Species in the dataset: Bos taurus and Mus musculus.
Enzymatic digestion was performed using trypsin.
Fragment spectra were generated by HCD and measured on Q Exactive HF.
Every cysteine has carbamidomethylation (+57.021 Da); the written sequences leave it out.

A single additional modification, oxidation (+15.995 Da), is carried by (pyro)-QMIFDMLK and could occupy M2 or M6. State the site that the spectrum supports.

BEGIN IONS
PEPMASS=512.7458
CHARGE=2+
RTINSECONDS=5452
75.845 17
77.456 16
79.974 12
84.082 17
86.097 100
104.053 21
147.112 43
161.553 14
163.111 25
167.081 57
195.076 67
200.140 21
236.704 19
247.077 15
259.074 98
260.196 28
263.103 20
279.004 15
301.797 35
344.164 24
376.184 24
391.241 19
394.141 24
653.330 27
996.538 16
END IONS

The site is M2, that is, (pyro)-QM(ox)IFDMLK. Ion evidence (b2 at 259.074 and y5 at 653.330) fits M2, not M6.

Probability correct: 0.99
Matched peaks:
- 147.112: y1
- 260.196: y2
- 653.330: y5
- 259.074: b2
- 195.076: b2-CH4SO
- 344.164: a3
- 263.103: internal-FD
- 376.184: internal-IFD
- 394.141: internal-FDM
- 84.082: immonium K-NH3
- 86.097: immonium L/I
- 104.053: immonium M